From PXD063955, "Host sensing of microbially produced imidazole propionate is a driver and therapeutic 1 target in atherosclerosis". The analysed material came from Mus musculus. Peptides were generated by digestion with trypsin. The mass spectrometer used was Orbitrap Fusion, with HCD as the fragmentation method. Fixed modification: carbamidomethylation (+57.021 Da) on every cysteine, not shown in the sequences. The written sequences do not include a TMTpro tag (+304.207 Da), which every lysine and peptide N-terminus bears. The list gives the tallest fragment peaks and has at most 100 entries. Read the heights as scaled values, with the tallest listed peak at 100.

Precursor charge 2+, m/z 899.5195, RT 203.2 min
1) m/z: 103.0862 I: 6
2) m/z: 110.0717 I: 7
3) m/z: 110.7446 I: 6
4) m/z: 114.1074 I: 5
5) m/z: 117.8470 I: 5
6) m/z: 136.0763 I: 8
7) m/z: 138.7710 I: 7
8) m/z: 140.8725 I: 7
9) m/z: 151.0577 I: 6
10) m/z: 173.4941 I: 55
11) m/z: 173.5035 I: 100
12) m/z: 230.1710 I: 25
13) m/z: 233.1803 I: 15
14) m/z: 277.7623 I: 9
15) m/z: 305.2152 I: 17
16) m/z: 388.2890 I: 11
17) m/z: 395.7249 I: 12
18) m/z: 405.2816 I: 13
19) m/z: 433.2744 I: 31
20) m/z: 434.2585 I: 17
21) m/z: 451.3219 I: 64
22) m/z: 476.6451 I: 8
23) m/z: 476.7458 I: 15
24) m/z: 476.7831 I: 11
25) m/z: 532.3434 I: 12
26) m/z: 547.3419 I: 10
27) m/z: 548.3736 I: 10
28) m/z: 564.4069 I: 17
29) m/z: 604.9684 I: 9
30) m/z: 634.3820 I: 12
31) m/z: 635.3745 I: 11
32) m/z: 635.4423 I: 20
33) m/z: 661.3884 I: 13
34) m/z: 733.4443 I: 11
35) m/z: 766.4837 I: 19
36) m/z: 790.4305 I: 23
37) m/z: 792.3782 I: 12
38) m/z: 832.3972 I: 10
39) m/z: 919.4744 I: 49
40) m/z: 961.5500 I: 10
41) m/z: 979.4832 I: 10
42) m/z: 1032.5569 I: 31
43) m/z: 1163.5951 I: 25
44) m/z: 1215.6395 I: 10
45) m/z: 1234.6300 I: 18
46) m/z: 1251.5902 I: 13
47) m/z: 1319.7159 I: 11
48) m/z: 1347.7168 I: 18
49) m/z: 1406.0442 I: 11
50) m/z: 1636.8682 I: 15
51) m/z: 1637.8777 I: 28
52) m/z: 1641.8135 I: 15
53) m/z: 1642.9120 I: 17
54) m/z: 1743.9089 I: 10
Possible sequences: {"QVEEEIMALK": 0.99}
Modified residues: only the fixed ones | Formula: C67[13C]14H138N14[15N]4O24S | Theoretical neutral mass: 1797.0203 Da | Bond coverage: 9 of 9 | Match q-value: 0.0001 | Neutral mass: 1797.024 Da | Order taken from the database: none
Peaks accounted for: 451.3219 (y1+), 564.4069 (y2+), 635.4423 (y3+), 766.4837 (y4+), 433.2744 (b1+), 532.3434 (b2+), 661.3884 (b3+), 790.4305 (b4+), 919.4744 (b5+), 1032.5569 (b6+), 1163.5951 (b7+), 1234.6300 (b8+), 1347.7168 (b9+), 405.2816 (a1+), 1319.7159 (a9+), 305.2152 (intact tag)